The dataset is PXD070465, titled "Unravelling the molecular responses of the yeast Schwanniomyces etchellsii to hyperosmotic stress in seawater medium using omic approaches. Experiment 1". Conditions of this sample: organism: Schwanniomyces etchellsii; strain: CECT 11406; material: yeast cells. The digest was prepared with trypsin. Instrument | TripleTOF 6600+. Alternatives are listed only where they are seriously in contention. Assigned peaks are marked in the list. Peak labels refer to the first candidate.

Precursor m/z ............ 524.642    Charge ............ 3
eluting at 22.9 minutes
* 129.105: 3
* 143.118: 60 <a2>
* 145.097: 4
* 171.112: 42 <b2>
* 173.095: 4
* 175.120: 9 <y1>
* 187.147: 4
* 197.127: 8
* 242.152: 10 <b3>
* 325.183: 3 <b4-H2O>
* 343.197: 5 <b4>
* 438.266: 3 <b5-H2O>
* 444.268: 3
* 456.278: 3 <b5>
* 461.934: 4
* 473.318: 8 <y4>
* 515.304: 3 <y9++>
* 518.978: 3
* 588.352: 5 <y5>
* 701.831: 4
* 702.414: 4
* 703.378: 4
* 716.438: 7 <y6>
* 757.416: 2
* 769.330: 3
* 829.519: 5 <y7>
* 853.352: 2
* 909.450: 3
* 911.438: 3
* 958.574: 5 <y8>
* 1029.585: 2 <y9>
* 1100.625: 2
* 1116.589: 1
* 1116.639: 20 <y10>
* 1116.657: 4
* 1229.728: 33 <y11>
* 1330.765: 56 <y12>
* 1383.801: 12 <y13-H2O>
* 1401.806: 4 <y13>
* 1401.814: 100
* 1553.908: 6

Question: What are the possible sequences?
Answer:
1) GLATISAEIKDLGKR 99%